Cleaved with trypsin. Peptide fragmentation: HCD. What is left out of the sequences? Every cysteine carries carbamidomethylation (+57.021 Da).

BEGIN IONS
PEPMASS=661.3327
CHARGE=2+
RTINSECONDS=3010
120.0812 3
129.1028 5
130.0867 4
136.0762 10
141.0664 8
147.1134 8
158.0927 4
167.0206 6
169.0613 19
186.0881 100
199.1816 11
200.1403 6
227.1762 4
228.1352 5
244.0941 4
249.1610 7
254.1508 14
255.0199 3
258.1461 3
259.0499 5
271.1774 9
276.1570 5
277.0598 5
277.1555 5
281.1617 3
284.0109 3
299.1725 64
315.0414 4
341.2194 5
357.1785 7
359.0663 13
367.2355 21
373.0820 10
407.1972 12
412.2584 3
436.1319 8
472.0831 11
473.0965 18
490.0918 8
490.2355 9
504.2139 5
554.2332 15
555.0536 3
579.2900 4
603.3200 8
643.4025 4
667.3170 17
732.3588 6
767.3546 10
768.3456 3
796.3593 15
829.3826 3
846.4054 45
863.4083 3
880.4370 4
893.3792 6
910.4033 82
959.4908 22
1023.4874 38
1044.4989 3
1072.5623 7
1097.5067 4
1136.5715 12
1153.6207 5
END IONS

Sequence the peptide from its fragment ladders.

Taking the precursor at m/z 661.3327 with its charge of 2+, we get a neutral mass of 1320.651 Da.

Take water plus a proton (19.018) as the start and read the y series from the C-terminus:
y1 147.1134: +128.0956 = K
y2 276.1570: +129.0436 = E
y3 407.1972: +131.0402 = M
y4 554.2332: +147.0360 = M(+15.99)
y5 667.3170: +113.0838 = L/I
y6 796.3593: +129.0423 = E
y7 910.4033: +114.0440 = N
y8 1023.4874: +113.0841 = L/I
y9 1136.5715: +113.0841 = L/I
Taking the last y ion from MH+ leaves 185.09 = tentatively A + N, or G + Q, order unknown

For the b series, read from the N-terminus and start from a proton (1.007):
b2 186.0881: +185.0808 = tentatively A + N, or G + Q, order unknown
b3 299.1725: +113.0844 = L/I
b4 412.2584: +113.0859 = L/I

So far the sequence reads [185.0808 Da]LLNELM(+15.99)MEK, with masses in place of the unread parts. L is written for L/I.

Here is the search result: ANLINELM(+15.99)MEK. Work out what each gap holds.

The gap of 185.0808 is AN, calculated 185.080.
Its calculated mass is 1320.642 Da, and the precursor gives 1320.651.

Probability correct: 98%
Matched peaks: y1 147.11, y2 276.16, y3 407.20, y4 554.23, y5 667.32, y6 796.36, y7 910.40, y8 1023.49, y9 1136.57, b2 186.09, b3 299.17, b4 412.26, y1-H2O 129.10, y1-NH3 130.09, y2-H2O 258.15, y4-CH4SO 490.24, y5-CH4SO 603.32, y6-CH4SO 732.36, y7-CH4SO 846.41, y7-NH3 893.38, y8-CH4SO 959.49, b2-NH3 169.06, b3-H2O 281.16, a2 158.09, a3 271.18, LI-CO internal 199.18, NL-CO internal 200.14, LI internal 227.18, NL internal 228.14, NE internal 244.09, NLI internal 341.22, INE internal 357.18, NELM(+15.99) internal 504.21